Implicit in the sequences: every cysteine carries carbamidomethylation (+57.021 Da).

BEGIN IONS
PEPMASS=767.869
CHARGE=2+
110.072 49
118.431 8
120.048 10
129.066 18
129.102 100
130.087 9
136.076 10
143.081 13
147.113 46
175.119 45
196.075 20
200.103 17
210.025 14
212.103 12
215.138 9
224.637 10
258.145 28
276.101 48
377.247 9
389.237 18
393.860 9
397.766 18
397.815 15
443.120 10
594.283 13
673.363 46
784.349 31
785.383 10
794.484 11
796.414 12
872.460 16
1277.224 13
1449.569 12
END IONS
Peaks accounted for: H immonium = 110.07, b2 = 129.07, y1-H2O = 129.10, y1-NH3 = 130.09, y1 = 147.11, b3-CH4SO = 212.10, y2-H2O = 258.15, b3 = 276.10, y3 = 389.24, y5 = 673.36, y7 = 872.46
Assignment: AGM[Oxidation]STAQAQHFLEK
Estimated confidence: 0.90
Elemental formula: C65H103N19O22S
Theoretical neutral mass: 1533.7246 Da
Explained intensity: 55%
From protein: Glutathione S-transferase kappa 1 (Gstk1, Q9DCM2)
Protein's organism: Mus musculus
Order taken from the database: A1-G2, S4-Q7, A8-Q9, H10-F11, L12-E13

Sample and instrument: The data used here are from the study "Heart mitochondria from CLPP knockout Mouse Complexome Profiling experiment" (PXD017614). Organism of origin: Mus musculus. Sample details: material: heart mitochondria; extract: digitonin, BN-PAGE gel slices. Proteins were proteolysed with trypsin. The instrument used was Q Exactive. The software merged each recognised isotope cluster into one peak at charge 1.